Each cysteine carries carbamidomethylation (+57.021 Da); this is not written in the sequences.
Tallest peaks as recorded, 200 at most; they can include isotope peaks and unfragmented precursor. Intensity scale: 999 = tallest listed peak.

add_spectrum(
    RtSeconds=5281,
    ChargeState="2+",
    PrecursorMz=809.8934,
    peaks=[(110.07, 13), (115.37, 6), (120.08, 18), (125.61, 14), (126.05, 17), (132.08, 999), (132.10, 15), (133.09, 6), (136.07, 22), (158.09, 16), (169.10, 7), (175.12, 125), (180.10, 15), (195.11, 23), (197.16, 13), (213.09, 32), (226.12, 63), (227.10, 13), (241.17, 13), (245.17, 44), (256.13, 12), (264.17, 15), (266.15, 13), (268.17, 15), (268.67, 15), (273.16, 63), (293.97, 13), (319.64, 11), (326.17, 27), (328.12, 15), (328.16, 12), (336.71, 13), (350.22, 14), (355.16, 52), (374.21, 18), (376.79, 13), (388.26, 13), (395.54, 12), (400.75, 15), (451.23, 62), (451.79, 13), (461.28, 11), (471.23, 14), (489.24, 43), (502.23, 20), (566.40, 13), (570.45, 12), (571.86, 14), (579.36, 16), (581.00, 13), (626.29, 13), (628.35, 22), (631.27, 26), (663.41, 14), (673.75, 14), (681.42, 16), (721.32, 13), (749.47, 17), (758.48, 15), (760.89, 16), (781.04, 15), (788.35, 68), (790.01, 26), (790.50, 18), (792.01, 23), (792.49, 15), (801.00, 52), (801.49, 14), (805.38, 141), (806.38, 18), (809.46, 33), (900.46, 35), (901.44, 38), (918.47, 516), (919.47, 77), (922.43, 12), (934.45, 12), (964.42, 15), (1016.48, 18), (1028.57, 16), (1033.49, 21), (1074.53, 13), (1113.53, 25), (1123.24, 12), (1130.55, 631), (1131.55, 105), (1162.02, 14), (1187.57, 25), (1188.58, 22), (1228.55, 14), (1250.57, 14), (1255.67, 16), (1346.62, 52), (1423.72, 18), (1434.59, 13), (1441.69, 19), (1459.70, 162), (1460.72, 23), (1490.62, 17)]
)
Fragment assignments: y1 at 175.12; y3 at 451.23; y6 at 805.38; y7 at 918.47; y8 at 1033.49; y9 at 1130.55; y11 at 1346.62; y12 at 1459.70; b2 at 273.16; b3 at 374.21; b4 at 489.24; y1-NH3 at 158.09; y6-NH3 at 788.35; y7-H2O at 900.46; y7-NH3 at 901.44; y8-NH3 at 1016.48; y9-NH3 at 1113.53; y10-NH3 at 1228.55; y12-H2O at 1441.69; b4-H2O at 471.23; a1 at 132.08; a2 at 245.17; int. DP at 213.09; int. PQ at 226.12; int. PDL at 326.17; int. DPD at 328.12; int. PQE at 355.16; int. PQEF at 502.23; int. PQEFE at 631.27; F immonium at 120.08; a1 iso1 at 133.09; y7 iso1 at 919.47; y9 iso1 at 1131.55; y12 iso1 at 1460.72
Best hit: (me2)-MLTDPDLPQEFER
How sure: 0.90
Mods: dimethylation on the N-terminus | Molecular formula: C71H111N17O24S | Explained intensity: 78% | Bonds covered: 9 of 12 | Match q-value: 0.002 | Source protein: Transcription factor SOX-5 (Sox5, P35710) | Position in protein: 1-13 | Protein's organism: Mus musculus | Observed mass: 1617.772 Da

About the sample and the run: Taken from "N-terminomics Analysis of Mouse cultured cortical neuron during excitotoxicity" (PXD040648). Sample from Mus musculus. Conditions of this sample: strain: C57BL/6; material: primary cortical neurons (embryonic, 7 days in vitro); medium: neurobasal medium with B27; extract: N-terminal peptide enrichment (TAILS); fraction: fraction 1. Protease: trypsin. MS/MS on LTQ Orbitrap, fragmentation by HCD.